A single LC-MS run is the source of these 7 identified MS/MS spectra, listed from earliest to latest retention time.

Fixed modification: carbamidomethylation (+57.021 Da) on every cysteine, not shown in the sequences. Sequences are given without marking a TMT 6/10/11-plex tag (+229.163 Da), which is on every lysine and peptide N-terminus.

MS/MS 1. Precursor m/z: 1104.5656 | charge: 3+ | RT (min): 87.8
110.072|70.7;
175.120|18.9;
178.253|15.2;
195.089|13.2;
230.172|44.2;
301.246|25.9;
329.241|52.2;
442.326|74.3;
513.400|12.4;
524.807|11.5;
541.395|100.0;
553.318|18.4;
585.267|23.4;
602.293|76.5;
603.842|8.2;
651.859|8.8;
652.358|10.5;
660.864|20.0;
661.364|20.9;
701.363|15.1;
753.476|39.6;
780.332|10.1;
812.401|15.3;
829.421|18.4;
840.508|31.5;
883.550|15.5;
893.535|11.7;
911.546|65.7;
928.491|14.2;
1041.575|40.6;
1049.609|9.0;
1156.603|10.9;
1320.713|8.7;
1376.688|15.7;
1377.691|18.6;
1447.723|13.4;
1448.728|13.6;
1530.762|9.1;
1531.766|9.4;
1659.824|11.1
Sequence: VIVPDSAHGTNPATGAM[Oxidation]AGYDIVQVPSNER
How sure: firm, 99%
Labelled peaks: 541.395 b3, 602.293 y5, 442.326 b2, 110.072 imm. H, 911.546 b7, 329.241 b1, 230.172 whole tag, 1041.575 y9, 753.476 b5, 840.508 b6, 301.246 a1, 585.267 y5-NH3, 661.364 b11²⁺ isotope, 660.864 b11²⁺, 175.120 y1, 1377.691 y12 isotope, 553.318 b9²⁺, 829.421 y7, 1376.688 y12, 883.550 a7, 812.401 y7-NH3, 701.363 y6, 928.491 y8, 1448.728 y13 isotope, 1447.723 y13, 195.089 int HG, 513.400 a3, 893.535 b7-H2O, 524.807 b8²⁺, 1156.603 y10, 652.358 b11-H2O²⁺ isotope, 1531.766 y14-CH4SO isotope, 1530.762 y14-CH4SO, 651.859 b11-H2O²⁺, 1320.713 b11, 603.842 b10²⁺

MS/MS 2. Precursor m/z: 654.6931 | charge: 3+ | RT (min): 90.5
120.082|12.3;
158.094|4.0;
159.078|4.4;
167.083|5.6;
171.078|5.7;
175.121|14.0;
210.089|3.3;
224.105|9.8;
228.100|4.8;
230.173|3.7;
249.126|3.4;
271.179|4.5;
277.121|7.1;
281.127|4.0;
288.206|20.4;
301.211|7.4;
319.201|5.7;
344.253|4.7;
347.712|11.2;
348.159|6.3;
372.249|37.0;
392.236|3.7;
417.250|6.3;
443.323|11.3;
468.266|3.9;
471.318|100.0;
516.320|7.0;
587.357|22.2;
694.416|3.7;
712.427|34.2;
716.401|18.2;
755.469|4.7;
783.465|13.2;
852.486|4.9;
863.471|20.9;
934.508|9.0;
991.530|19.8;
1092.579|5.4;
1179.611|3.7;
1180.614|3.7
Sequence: AAVPSGASTGAFEAVELR
How sure: firm, 99%
Labelled peaks: 471.318 b3, 372.249 b2, 712.427 b6, 587.357 y5, 863.471 y7, 288.206 y2, 991.530 y9, 716.401 y6, 175.121 y1, 783.465 b7, 120.082 imm. F, 443.323 a3, 934.508 y8, 301.211 b1, 277.121 int FE, 516.320 y4, 417.250 y3, 348.159 int AFE, 1092.579 y10, 852.486 b8-H2O, 344.253 a2, 755.469 a7, 271.179 y2-NH3, 159.078 int AS, 158.094 y1-NH3, 1180.614 y11 isotope, 1179.611 y11, 694.416 b6-H2O, 230.173 whole tag, 249.126 int FE-CO

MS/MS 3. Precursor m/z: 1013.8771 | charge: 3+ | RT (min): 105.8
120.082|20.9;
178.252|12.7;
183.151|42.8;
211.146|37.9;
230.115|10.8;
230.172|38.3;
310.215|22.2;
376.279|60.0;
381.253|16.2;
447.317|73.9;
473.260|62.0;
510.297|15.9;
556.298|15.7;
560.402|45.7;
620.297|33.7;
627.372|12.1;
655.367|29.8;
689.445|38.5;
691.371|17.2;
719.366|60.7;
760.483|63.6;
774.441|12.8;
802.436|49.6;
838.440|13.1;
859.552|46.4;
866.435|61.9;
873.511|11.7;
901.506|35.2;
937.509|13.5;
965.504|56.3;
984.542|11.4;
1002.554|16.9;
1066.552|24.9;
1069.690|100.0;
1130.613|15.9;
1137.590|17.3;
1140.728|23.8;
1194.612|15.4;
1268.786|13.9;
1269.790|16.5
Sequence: GADM[Oxidation]VFVTAGM[Oxidation]GGGTGTGAAPIVAEIAK
How sure: firm, 99%
Labelled peaks: 1069.690 y8, 447.317 y2, 760.483 y5, 473.260 b3, 866.435 b6, 719.366 b5, 376.279 y1, 965.504 b7, 802.436 b6-CH4SO, 859.552 y6, 560.402 y3, 183.151 int PI-CO, 689.445 y4, 230.172 whole tag, 211.146 int PI, 901.506 b7-CH4SO, 620.297 b4, 655.367 b5-CH4SO, 1066.552 b8, 1140.728 y9, 310.215 int PIV, 120.082 imm. F, 1137.590 b9, 691.371 a5, 1002.554 b8-CH4SO, 1269.790 y11 isotope, 381.253 int APIV, 510.297 int PIVAE, 1130.613 b10-CH4SO, 556.298 b4-CH4SO, 1194.612 b10, 1268.786 y11, 937.509 a7, 838.440 a6, 230.115 int TAG

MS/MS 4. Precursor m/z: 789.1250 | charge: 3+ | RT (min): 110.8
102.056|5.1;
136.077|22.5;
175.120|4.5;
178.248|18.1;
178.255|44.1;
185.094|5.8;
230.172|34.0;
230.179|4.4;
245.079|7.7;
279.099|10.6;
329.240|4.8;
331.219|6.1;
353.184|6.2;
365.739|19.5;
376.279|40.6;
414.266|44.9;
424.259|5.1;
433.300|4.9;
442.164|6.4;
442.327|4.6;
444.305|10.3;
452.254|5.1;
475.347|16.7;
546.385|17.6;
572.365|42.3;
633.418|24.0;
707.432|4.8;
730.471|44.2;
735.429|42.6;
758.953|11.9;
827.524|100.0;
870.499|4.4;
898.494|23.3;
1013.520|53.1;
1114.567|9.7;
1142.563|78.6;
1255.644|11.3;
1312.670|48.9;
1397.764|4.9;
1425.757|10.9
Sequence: TLQYYDEIGLLPPSAVK
How sure: firm, 99%
Labelled peaks: 827.524 y6, 1142.563 b7, 1013.520 b6, 1312.670 b9, 414.266 y6²⁺, 730.471 y5, 735.429 b4, 572.365 b3, 376.279 y1, 230.172 whole tag, 633.418 y4, 898.494 b5, 136.077 imm. Y, 365.739 y5²⁺, 546.385 y3, 475.347 y2, 1255.644 b8, 1425.757 b10, 279.099 int YD, 444.305 b2, 1114.567 a7, 245.079 int DE, 442.164 int YYD, 353.184 int PPSA, 331.219 b1, 185.094 int PS, 102.056 imm. E, 452.254 int PPSAV, 1397.764 a10, 707.432 a4, 870.499 a5

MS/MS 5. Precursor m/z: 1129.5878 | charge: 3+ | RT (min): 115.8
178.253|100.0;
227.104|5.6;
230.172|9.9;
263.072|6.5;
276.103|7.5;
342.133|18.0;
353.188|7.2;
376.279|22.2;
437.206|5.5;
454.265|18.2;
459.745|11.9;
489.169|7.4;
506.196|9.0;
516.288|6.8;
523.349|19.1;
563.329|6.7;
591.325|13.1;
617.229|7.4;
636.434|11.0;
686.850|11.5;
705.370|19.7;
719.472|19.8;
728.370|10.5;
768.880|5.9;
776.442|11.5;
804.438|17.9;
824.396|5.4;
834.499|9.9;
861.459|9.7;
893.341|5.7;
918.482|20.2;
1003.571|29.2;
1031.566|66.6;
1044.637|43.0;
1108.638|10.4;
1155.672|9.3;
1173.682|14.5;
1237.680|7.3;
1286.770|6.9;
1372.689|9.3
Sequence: SHHNVGGLPEDM[Oxidation]QFELIEPLDM[Oxidation]LFK
How sure: firm, 99%
Labelled peaks: 1031.566 b8, 1044.637 y7-CH4SO, 1003.571 a8, 376.279 y1, 918.482 b7, 719.472 y4-CH4SO, 705.370 b4, 523.349 y2, 454.265 b2, 342.133 int PED, 804.438 b5, 1173.682 y8-CH4SO, 591.325 b3, 459.745 b7²⁺, 686.850 b11²⁺, 776.442 a5, 636.434 y3, 1108.638 y7, 230.172 whole tag, 834.499 y5-CH4SO, 861.459 b6, 1372.689 b11, 276.103 int M[Oxidation]Q, 489.169 int PEDM[Oxidation], 617.229 int PEDM[Oxidation]Q, 1237.680 y8, 353.188 b4²⁺, 1286.770 y9-CH4SO, 516.288 b8²⁺, 563.329 a3, 263.072 int DM[Oxidation], 227.104 int PE, 824.396 b13²⁺

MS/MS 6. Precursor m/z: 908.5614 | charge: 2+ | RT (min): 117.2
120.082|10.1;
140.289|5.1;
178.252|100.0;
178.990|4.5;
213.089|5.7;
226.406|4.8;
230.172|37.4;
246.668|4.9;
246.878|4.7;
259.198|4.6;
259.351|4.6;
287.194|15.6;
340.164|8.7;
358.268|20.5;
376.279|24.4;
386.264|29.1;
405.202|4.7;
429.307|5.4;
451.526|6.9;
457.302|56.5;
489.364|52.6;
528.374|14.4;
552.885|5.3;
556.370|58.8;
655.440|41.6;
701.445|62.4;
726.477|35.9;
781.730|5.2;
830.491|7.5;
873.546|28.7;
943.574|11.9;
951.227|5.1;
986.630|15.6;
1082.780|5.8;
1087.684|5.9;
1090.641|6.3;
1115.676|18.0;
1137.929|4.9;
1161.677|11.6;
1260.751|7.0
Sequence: GVAVVAFLEPDIK
How sure: firm, 99%
Labelled peaks: 701.445 y4, 556.370 b4, 457.302 b3, 489.364 y2, 655.440 b5, 230.172 whole tag, 726.477 b6, 386.264 b2, 873.546 b7, 376.279 y1, 358.268 a2, 1115.676 b9, 986.630 b8, 287.194 b1, 528.374 a4, 943.574 y6, 1161.677 y8, 120.082 imm. F, 830.491 y5, 1260.751 y9, 1090.641 y7, 1087.684 a9, 213.089 int PD, 429.307 a3, 259.198 a1

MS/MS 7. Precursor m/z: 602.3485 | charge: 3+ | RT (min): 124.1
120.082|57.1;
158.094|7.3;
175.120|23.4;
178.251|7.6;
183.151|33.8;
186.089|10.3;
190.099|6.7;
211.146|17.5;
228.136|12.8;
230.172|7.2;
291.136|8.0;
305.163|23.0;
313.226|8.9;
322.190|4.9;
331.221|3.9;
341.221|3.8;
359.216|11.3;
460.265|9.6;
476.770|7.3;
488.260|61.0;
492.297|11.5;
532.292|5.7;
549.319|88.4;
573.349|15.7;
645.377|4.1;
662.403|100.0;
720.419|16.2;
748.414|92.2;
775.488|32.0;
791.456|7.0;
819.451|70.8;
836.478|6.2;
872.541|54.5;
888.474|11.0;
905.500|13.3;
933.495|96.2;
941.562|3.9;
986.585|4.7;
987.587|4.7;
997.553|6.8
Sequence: EELFANPLLGGIFR
How sure: firm, 99%
Labelled peaks: 662.403 y6, 933.495 b6, 748.414 b4, 549.319 y5, 819.451 b5, 488.260 b2, 120.082 imm. F, 872.541 y8, 183.151 int PL-CO, 775.488 y7, 175.120 y1, 305.163 y2-NH3, 211.146 int PL, 720.419 a4, 573.349 a3, 905.500 a6, 228.136 int LGG, 492.297 y4, 359.216 b1, 186.089 int AN, 460.265 a2, 158.094 y1-NH3, 230.172 whole tag, 791.456 a5, 532.292 y5-NH3, 322.190 y2, 987.587 y9 isotope, 986.585 y9, 645.377 y6-NH3, 331.221 a1, 341.221 int LLGG

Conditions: The biological material was derived from Desulfitobacterium hafniense DCB-2. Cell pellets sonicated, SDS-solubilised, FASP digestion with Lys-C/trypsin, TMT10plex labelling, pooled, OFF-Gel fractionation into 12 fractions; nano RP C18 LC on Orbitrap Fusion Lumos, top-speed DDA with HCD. Experimental condition: strain: DCB-2; material: cells; extract: OFF-Gel peptide fraction; fraction: 02. Digestion enzyme: trypsin. Run on Orbitrap Fusion Lumos, fragmented with HCD.